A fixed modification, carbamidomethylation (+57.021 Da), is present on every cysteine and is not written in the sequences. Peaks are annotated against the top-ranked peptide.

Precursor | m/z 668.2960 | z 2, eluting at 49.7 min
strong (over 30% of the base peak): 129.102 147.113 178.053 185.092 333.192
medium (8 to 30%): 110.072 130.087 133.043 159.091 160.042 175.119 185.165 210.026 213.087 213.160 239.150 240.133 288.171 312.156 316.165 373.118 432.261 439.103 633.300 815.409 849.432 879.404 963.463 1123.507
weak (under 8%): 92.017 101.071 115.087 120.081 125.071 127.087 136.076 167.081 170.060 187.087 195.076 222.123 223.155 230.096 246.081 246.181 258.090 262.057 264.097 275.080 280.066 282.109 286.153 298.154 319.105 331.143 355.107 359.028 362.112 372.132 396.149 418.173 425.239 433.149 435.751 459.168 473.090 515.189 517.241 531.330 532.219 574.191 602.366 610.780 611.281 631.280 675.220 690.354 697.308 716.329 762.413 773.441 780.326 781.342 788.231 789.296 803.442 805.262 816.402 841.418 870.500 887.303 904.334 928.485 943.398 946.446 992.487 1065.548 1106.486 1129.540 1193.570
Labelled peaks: 129.102 = y1-H2O+, 130.087 = y1-NH3+, 133.043 = imm C(cam), 147.113 = y1+, 159.091 = imm W, 185.092 = a2+, 195.076 = b2-H2O+, 213.087 = b2+, 316.165 = y2-NH3+, 319.105 = internal-SCA, 331.143 = internal-CAV, 333.192 = y2+, 355.107 = b3-H2O+, 362.112 = internal-CNS, 372.132 = internal-PCN, 373.118 = b3+, 418.173 = internal-SCAV, 432.261 = y3+, 433.149 = internal-NSCA, 459.168 = internal-PCNS, 531.330 = y4+, 574.191 = b5+, 602.366 = y5+, 610.780 = y10++, 611.281 = y10++ iso1, 788.231 = b7-NH3+, 805.262 = b7+, 849.432 = y7+, 887.303 = b8-NH3+, 904.334 = b8+, 946.446 = y8-NH3+, 963.463 = y8+, 1106.486 = y9-NH3+, 1123.507 = y9+
Best match: DPCNSCAVVWK
Match probability: 0.99
Competing matches: n/a
Modified residues: only the fixed ones
Calculated mass: 1334.5747 Da
Cleavages seen: 10 of 10
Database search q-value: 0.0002
Protein: Uncharacterized protein (DPMN_027466, A0A9D4REE5)
Protein positions: 58-68
Stretches of unproven order: none

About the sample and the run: Derived from Dreissena polymorpha. The enzyme used for digestion was trypsin. Instrument: Q Exactive HF.